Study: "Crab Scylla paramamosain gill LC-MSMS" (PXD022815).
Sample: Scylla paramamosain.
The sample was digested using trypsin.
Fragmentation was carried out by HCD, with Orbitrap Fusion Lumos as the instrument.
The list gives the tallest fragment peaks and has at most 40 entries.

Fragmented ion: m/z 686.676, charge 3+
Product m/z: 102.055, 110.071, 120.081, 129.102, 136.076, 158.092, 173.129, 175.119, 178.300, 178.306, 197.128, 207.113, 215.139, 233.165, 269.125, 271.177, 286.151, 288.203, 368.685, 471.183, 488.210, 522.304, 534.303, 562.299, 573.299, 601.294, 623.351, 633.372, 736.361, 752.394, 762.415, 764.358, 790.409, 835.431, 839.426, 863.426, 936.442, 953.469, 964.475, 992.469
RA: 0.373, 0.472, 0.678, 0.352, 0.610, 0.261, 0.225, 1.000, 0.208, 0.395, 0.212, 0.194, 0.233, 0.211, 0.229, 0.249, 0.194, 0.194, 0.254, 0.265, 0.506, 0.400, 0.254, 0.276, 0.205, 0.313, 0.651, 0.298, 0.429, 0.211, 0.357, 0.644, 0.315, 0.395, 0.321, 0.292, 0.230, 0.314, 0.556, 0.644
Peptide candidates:
1. SDERLYVEINSETSFLR - 0.99
Modifications: none
Theoretical neutral mass: 2057.0065 Da
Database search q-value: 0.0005
Precursor neutral mass: 2057.006 Da
Labelled peaks: 102.055 imm E, 120.081 imm F, 136.076 imm Y, 158.092 y(1)-NH3, 175.119 y(1), 271.177 y(2)-NH3, 286.151 internal-ER, 288.203 y(2), 471.183 b(4)-NH3, 488.210 b(4), 522.304 y(4), 562.299 internal-ERLY, 573.299 a(5), 601.294 b(5), 623.351 y(5), 736.361 a(6), 752.394 y(6), 764.358 b(6), 835.431 a(7), 839.426 y(7), 863.426 b(7), 936.442 y(8)-NH3, 953.469 y(8), 964.475 a(8), 992.469 b(8)